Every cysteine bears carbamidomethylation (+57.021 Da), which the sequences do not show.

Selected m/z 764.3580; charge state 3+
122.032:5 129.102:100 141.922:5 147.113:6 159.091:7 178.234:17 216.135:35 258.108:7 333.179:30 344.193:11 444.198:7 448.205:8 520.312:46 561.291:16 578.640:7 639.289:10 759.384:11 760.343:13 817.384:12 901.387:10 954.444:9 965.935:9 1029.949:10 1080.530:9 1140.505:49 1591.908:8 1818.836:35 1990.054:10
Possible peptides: {"SKQEWLANGHGEYTEIDGEK": "99%"}
PTMs: none
Molecular formula: C99H147N27O36
Monoisotopic mass: 2290.0502 Da
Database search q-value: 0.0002
Taxon: Trichoplusia ni
Precursor neutral mass: 2290.052 Da
Residues whose order the peaks leave open: S1-K2, W5-L6, A7-G9, G11-E12, Y13-E15, G18-E19
Matched peaks: y1-H2O at 129.102, y10 at 1140.505, y16 at 1818.836, b2 at 216.135, y3 at 333.179, y5 at 561.291, y14^2+ at 760.343, b3 at 344.193, y18-NH3^2+ at 1029.949, y11^2+ at 639.289, y8 at 954.444, y17-NH3^2+ at 965.935, y4 at 448.205, int(QE) at 258.108, immonium W at 159.091, y1 at 147.113

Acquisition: Organisms in this study: Spodoptera frugiperda and Trichoplusia ni. Sample conditions: strain: High Five; material: cells; extract: tryptic peptides, high pH reversed-phase prefractionated; method: MaxQuant Andromeda peak list, HCD FTMS. Protein cleavage by trypsin. Fragment m/z values are singly charged equivalents where a charge could be assigned, and as recorded otherwise.